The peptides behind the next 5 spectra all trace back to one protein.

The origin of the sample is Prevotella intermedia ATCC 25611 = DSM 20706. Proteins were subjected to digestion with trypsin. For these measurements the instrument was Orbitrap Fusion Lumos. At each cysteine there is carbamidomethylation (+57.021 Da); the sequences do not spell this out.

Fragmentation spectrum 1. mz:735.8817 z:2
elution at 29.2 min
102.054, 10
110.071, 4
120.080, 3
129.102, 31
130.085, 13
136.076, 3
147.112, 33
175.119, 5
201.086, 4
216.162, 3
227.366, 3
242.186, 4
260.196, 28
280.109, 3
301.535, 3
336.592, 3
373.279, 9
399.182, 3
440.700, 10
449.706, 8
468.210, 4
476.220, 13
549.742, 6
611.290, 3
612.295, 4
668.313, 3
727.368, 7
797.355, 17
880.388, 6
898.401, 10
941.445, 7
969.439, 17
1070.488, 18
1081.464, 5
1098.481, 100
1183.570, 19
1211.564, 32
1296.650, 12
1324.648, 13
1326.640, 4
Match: RQYYGETAEILK
Confidence in the match: 0.99
Other possibilities: n/a
Ions assigned:
y1	147.112
y2	260.196
y3	373.279
b4	611.290
b5	668.313
b6	797.355
b6^2	399.182
b7	898.401
b7^2	449.706
b8	969.439
b9	1098.481
b9^2	549.742
b10	1211.564
b11	1324.648
y1-H2O	129.102
y1-NH3	130.085
y2-H2O	242.186
y11-H2O	1296.650
b7-H2O	880.388
b7-H2O^2	440.700
b8-H2O^2	476.220
b9-NH3	1081.464
a8	941.445
a9	1070.488
a10	1183.570
p-NH3^2	727.368
internal-AE	201.086
immonium E	102.054
immonium Y	136.076

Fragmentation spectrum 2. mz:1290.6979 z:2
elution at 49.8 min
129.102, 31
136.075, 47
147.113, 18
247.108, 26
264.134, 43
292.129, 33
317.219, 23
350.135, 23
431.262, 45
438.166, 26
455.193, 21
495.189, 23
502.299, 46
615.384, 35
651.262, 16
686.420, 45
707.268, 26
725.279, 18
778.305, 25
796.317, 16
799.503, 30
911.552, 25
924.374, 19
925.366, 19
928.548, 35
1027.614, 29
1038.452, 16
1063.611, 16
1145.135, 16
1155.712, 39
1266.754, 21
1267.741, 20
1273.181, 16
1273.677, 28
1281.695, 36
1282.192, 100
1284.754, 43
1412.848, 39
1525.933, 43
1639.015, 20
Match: QYYGETAEILKEKVELALANGLK
Confidence in the match: 0.99
Other possibilities: n/a
Ions assigned:
y1	147.113
y3	317.219
y4	431.262
y5	502.299
y6	615.384
y7	686.420
y8	799.503
y9	928.548
y10	1027.614
y11	1155.712
y12	1284.754
y13	1412.848
y14	1525.933
y15	1639.015
y20^2	1063.611
y21^2	1145.135
b2	292.129
b3	455.193
y1-H2O	129.102
y12-H2O	1266.754
b3-NH3	438.166
b4-NH3	495.189
b6-NH3	725.279
b7-NH3	796.317
b8-H2O	924.374
b8-NH3	925.366
b9-NH3	1038.452
a2	264.134
p-H2O^2	1281.695
p-NH3^2	1282.192
internal-YGE	350.135
immonium Y	136.075

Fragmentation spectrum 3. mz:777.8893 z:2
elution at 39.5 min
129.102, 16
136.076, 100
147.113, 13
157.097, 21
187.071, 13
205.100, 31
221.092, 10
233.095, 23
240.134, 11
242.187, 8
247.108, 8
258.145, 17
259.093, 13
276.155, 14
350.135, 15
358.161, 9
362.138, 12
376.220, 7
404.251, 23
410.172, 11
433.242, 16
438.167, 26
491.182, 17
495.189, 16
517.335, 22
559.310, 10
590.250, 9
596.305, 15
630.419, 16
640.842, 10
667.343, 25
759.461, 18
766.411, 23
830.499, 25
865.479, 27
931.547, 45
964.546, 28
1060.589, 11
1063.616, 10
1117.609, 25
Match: [-17.0265]-QYYGETAEILKEK
Confidence in the match: 0.99
Other possibilities: n/a
Ions assigned:
y1	147.113
y2	276.155
y3	404.251
y4	517.335
y5	630.419
y6	759.461
y7	830.499
y8	931.547
y9	1060.589
y10	1117.609
y10^2	559.310
y11^2	640.842
b3	438.167
b4	495.189
y1-H2O	129.102
y2-H2O	258.145
a2	247.108
a3	410.172
internal-GE	187.071
internal-YG	221.092
internal-LK	242.187
internal-YGE	350.135
immonium Y	136.076
Likely interfering peptide: TMEEVVVVAYGTQK/2 at m/z 777.40, with b2 233.095, b3 362.138, y3 376.220, y4 433.242, b4 491.182, b5 590.250, y5 596.305, y6 667.343, y7 766.411, y8 865.479, y9 964.546, y10 1063.616

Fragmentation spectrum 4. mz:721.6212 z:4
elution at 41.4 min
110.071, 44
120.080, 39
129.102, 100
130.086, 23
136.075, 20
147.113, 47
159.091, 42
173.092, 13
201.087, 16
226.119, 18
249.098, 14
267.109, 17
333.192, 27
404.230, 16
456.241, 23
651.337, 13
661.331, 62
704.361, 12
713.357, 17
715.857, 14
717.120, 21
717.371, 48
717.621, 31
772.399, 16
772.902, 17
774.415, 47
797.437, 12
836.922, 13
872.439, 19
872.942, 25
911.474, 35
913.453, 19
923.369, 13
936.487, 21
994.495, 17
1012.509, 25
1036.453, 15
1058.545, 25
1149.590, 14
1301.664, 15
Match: EANKQNEVVKAELEGSVFHLGAEAWK
Confidence in the match: 0.99
Other possibilities: n/a
Ions assigned:
y1	147.113
y2	333.192
y3	404.230
y6	661.331
y7	774.415
y8	911.474
y8^2	456.241
y9	1058.545
y12	1301.664
y12^2	651.337
y13^2	715.857
y14^2	772.399
y15^2	836.922
y16^2	872.439
y17^2	936.487
b2	201.087
b9	1012.509
y1-H2O	129.102
y1-NH3	130.086
b9-H2O	994.495
a2	173.092
p-H2O^4	717.120
p-NH3^4	717.371
immonium H	110.071
immonium F	120.080
immonium W	159.091
p-NH3^4+i	717.621
y14^2+i	772.902
y16^2+i	872.942

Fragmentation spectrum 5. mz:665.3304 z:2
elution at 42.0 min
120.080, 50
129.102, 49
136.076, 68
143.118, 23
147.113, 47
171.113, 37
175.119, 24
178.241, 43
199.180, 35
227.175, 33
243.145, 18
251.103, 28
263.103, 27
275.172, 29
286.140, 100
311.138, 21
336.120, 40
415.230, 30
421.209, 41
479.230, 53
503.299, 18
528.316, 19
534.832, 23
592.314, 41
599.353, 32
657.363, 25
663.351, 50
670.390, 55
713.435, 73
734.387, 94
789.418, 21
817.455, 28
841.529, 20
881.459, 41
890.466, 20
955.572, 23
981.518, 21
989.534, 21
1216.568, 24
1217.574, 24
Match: IGDYFAALGM[+15.9949]AGK
Confidence in the match: 0.99
Other possibilities: n/a
Ions assigned:
y1	147.113
y3	275.172
y5	479.230
y6	592.314
y7	663.351
y8	734.387
y9	881.459
y12	1216.568
b2	171.113
b3	286.140
y1-H2O	129.102
y5-CH4SO	415.230
y6-CH4SO	528.316
y7-CH4SO	599.353
y8-CH4SO	670.390
y9-CH4SO	817.455
a2	143.118
internal-YF	311.138
internal-GDY	336.120
immonium F	120.080
immonium Y	136.076
y12+i	1217.574
Likely interfering peptide: FDLNKPIWGIK/2 at m/z 665.88, with b2 263.103, y4 503.299, y6 713.435, y7 841.529, y8 955.572

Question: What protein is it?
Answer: Triosephosphate isomerase (tpiA, A0A2M8TS90).

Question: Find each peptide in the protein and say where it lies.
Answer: IGDYFAALGMAGK (38-50), RQYYGETAEILK (553-564), QYYGETAEILKEK (554-566), QYYGETAEILKEKVELALANGLK (554-576), EANKQNEVVKAELEGSVFHLGAEAWK (589-614).

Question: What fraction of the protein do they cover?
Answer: They cover 9% of the protein, 63 of its 706 residues.